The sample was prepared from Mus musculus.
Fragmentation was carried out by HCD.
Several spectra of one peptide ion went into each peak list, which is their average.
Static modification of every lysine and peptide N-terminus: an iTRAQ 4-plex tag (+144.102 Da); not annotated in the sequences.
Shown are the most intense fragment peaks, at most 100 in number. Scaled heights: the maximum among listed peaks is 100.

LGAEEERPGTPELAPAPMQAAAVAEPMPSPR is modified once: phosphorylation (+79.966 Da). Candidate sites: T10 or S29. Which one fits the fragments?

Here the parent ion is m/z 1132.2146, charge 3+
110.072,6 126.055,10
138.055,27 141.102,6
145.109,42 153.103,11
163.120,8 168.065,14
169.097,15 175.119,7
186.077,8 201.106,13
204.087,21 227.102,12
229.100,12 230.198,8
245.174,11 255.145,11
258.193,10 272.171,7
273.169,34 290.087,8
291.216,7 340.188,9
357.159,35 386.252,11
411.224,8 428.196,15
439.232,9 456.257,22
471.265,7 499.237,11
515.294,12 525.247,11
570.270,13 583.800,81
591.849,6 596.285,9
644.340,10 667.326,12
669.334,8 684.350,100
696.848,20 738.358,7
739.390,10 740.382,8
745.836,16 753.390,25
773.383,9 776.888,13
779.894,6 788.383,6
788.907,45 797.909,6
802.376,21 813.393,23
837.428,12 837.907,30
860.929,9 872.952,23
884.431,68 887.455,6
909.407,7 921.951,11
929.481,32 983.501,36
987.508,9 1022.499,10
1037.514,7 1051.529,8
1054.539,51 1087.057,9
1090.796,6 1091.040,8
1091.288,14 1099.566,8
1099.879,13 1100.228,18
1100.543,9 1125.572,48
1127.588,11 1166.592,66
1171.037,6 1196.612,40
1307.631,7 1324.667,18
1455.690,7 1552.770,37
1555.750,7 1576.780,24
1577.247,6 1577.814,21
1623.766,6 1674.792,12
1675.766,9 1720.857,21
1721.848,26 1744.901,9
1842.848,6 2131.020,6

y6 at 684.350, y8 at 884.431 and y10 at 1054.539 can be matched with the modification on T10, but not with it on S29. T10 is the modified position, so the peptide reads LGAEEERPGT[+79.9663]PELAPAPMQAAAVAEPMPSPR.

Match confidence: 99%
Fragment matches: y6 684.350, b10-H3PO4++ 583.800, y8 884.431, b10-H3PO4 1166.592, y10 1054.539, y11 1125.572, b14-H3PO4++ 788.907, whole tag 145.109, y12 1196.612, y15 1552.770, y9 983.501, internal PMQ 357.159, b7 929.481, b14++ 837.907, y17 isotope 1721.848, b13-H3PO4++ 753.390, y7 813.393, b16-H3PO4++ 872.952, y4 456.257, y17 1720.857, b13++ 802.376, b12-H3PO4++ 696.848, y13 1324.667, b12++ 745.836, internal AP 169.097, internal APMQ 428.196, y5-NH3 570.270, internal PM-CO 201.106, y15++ 776.888, b14 1674.792, b15-H3PO4++ 837.428, internal PM 229.100, b4 515.294, y6-NH3 667.326, internal PE 227.102, internal PAPMQ 525.247, b3 386.252, b16++ 921.951, internal PMQAA 499.237, y2-NH3 255.145, b5 644.340, b1 258.193, internal PEL 340.188, internal PAPMQA 596.285, y17++ 860.929, y4-NH3 439.232, b6 773.383, b16-H3PO4 1744.901, internal PELA 411.224, precursor-H3PO4+++ 1099.566, a1 230.198, y10-NH3 1037.514, y13-NH3 1307.631, y14 1455.690, y1 175.119, y2 272.171, internal AP-CO 141.102, y18-H2O++ 887.455, b21++ 1171.037, b16 1842.848